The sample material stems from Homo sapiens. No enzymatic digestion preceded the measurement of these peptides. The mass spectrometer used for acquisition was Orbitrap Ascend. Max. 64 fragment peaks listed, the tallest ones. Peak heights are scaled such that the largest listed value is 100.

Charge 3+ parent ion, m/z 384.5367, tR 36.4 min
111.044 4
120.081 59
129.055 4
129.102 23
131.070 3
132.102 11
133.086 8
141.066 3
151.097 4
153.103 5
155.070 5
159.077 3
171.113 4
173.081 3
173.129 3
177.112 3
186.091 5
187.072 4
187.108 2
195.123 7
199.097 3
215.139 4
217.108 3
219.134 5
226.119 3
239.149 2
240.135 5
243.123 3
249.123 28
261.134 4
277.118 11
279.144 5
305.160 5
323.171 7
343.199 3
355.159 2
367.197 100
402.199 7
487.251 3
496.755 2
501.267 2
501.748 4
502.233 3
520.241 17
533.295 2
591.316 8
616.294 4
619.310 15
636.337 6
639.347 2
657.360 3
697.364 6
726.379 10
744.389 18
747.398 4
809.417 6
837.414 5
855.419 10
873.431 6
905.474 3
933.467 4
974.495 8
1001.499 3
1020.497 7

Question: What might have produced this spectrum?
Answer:
- FEKDVKGESL	99%

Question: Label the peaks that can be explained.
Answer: 120.081 is Imm-F; 132.102 is y(1); 219.134 is y(2); 249.123 is a(2); 277.118 is b(2); 343.199 is KDV internal; 402.199 is KGES internal; 501.748 is b(9)-H2O²⁺; 502.233 is b(4)-H2O; 520.241 is b(4); 533.295 is y(5); 591.316 is a(5); 619.310 is b(5); 747.398 is b(6); 905.474 is a(8); 933.467 is b(8); 1020.497 is b(9)